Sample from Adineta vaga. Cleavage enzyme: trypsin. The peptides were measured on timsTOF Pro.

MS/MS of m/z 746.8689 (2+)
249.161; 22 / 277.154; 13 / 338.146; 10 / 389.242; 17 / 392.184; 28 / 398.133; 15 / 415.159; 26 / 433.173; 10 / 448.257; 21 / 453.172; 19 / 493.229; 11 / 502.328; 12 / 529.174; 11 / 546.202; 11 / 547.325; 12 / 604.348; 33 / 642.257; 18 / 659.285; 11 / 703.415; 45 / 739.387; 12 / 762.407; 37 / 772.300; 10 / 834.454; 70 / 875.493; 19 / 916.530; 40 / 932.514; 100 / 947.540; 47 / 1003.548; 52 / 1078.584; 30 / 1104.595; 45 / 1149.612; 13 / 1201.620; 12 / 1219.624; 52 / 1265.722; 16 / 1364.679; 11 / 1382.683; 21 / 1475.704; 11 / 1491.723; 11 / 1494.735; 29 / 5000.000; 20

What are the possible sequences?
DGGNAMLMVGVFGPK
Probability correct: 99%

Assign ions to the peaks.
398.13: b5-NH3
415.16: b5
448.26: y4
529.17: b6-NH3
546.20: b6
547.33: y5
604.35: y6
642.26: b7-NH3
659.29: b7
703.42: y7
834.45: y8
947.54: y9
1078.58: y10
1149.61: y11

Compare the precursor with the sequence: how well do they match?
A theoretical m/z of 746.8680 puts the error at +1.2 ppm.

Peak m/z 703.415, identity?
m/z 703.415 is y7: the last 7 residues (VGVFGPK), charge 1+.

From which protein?
Uncharacterized protein (EDS130_LOCUS5540, A0A813TMM0, Adineta ricciae), residues 1098 to 1112 (shared; other genes: 20).

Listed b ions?
b5, b6 and b7.